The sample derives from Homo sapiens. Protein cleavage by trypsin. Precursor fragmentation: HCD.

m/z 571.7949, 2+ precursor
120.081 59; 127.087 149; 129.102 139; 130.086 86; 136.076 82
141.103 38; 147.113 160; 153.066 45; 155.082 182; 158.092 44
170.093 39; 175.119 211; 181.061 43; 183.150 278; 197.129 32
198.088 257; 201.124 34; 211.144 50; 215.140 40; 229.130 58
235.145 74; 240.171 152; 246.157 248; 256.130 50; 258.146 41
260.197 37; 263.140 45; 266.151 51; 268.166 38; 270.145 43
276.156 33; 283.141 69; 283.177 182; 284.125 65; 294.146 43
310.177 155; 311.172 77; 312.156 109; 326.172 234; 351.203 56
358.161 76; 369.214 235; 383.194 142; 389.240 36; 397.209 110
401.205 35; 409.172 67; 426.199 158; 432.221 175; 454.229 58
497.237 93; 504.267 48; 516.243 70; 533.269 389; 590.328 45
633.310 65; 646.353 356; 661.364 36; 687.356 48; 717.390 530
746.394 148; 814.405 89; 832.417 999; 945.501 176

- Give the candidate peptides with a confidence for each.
  [Carbamyl]-GPIDAITGEAR, probability 99%

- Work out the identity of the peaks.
  158.09 [y1-NH3], 170.09 [a2], 175.12 [y1], 183.15 [internal PI-CO], 197.13 [internal IT-H2O], 198.09 [b2], 211.14 [internal PI], 215.14 [internal IT], 229.13 [y2-NH3], 246.16 [y2], 283.18 [a3], 311.17 [b3], 326.17 [internal PID], 397.21 [internal PIDA], 401.21 [internal DAIT], 426.20 [b4], 432.22 [y4], 497.24 [b5], 516.24 [y5-NH3], 533.27 [y5], 646.35 [y6], 717.39 [y7], 814.41 [y8-H2O], 832.42 [y8], 945.50 [y9]

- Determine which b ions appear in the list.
  b2, b3, b4 and b5.

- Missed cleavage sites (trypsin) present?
  The peptide contains none.

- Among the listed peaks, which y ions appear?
  y1, y2, y4, y5, y6, y7, y8 and y9.